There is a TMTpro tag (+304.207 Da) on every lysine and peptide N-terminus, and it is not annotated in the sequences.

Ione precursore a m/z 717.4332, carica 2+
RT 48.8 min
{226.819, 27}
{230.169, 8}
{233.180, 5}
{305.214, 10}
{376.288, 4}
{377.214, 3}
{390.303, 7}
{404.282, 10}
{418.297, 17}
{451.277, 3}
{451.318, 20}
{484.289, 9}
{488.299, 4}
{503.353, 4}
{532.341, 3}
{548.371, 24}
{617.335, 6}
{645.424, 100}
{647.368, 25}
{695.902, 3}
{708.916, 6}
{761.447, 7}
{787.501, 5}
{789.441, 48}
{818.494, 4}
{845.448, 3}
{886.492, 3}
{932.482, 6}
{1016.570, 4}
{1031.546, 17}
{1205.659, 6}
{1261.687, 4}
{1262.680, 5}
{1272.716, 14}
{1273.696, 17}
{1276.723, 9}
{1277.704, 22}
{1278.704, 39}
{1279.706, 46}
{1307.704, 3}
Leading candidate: INDAAPPK - very strong
PTMs: only the fixed ones
Chemical formula: C52[13C]14H110N12[15N]4O18
Calculated mass: 1432.8535 Da
Precursor error: -1.2 ppm
Intensity explained: 50%
Backbone bonds with an ion: 6 of 7
Observed mass: 1432.852 Da
Order taken from the database: none
Peak identities:
{226.819, 27} "n/a"
{230.169, 8} "n/a"
{233.180, 5} "n/a"
{305.214, 10} "tag ion"
{376.288, 4} "n/a"
{377.214, 3} "n/a"
{390.303, 7} "a1"
{404.282, 10} "n/a"
{418.297, 17} "b1"
{451.277, 3} "n/a"
{451.318, 20} "y1"
{484.289, 9} "n/a"
{488.299, 4} "n/a"
{503.353, 4} "n/a"
{532.341, 3} "b2"
{548.371, 24} "y2"
{617.335, 6} "n/a"
{645.424, 100} "y3"
{647.368, 25} "b3"
{695.902, 3} "n/a"
{708.916, 6} "prec-NH3++"
{761.447, 7} "a5"
{787.501, 5} "y5"
{789.441, 48} "b5"
{818.494, 4} "n/a"
{845.448, 3} "n/a"
{886.492, 3} "b6"
{932.482, 6} "n/a"
{1016.570, 4} "y7"
{1031.546, 17} "n/a"
{1205.659, 6} "n/a"
{1261.687, 4} "n/a"
{1262.680, 5} "n/a"
{1272.716, 14} "n/a"
{1273.696, 17} "n/a"
{1276.723, 9} "n/a"
{1277.704, 22} "n/a"
{1278.704, 39} "n/a"
{1279.706, 46} "n/a"
{1307.704, 3} "n/a"
Probably mixed in: VVSVETAQAAR [z=2] - b2 503.353, y6 617.335, b5 818.494, y8 845.448, y9 932.482, y10 1031.546

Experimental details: Source organism: Bdellovibrio bacteriovorus HD100. Conditions of this sample: strain: HD100 and K-12 MG1655; material: cell pellet; genotype: wild type; medium: Ca/HEPES buffer. Proteins were subjected to digestion with trypsin. Tandem mass spectra were obtained on Orbitrap Fusion Lumos.